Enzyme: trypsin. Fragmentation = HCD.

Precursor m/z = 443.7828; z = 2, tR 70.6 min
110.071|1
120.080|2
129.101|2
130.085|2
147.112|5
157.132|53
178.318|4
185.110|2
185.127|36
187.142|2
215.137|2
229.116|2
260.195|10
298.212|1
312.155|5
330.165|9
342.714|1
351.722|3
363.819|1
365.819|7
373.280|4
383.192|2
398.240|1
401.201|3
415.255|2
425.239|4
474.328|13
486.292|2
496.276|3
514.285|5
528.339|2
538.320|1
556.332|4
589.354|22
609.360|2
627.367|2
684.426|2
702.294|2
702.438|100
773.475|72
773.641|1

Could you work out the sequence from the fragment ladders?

The neutral mass is 885.551 Da for the 2+ precursor at m/z 443.7828.

The y ladder begins at 19.018 (water plus a proton) and is read from the C-terminus:
y1 147.112: +128.094 = K
y2 260.195: +113.083 = L/I
y3 373.280: +113.085 = L/I
y4 474.328: +101.048 = T
y5 589.354: +115.026 = D
y6 702.438: +113.084 = L/I
y7 773.475: +71.037 = A
Between the last y ion and the whole peptide (MH+): 113.08 = L/I

The b-ion series, read from the N-terminus, with a start of 1.007 (one proton):
b2 185.127: +184.120 = perhaps A + L/I (order unknown)
b3 298.212: +113.085 = L/I
b5 514.285: +216.073 = perhaps D + T, or E + S (order unknown)
b6 627.367: +113.082 = L/I
End of the b ladder to MH+ - H2O: 241.18 = perhaps K + L/I (order unknown)

The matched peptide reads LALDTLLK and has a calculated mass of 885.554 Da. The mass differences alone cannot distinguish L from I.

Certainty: firm
Fragment matches: y1-H2O 129.10, y1-NH3 130.09, y1 147.11, a2 157.13, b2 185.13, TL-CO internal 187.14, TL internal 215.14, LD internal 229.12, y2 260.20, b3 298.21, LDT-H2O internal 312.16, LDT internal 330.17, y6-H2O(2+) 342.71, y6(2+) 351.72, y3 373.28, ALDT internal 401.20, y4 474.33, a5 486.29, b5-H2O 496.28, b5 514.29, y5 589.35, b6-H2O 609.36, b6 627.37, y6-H2O 684.43, y6 702.44, y7 773.48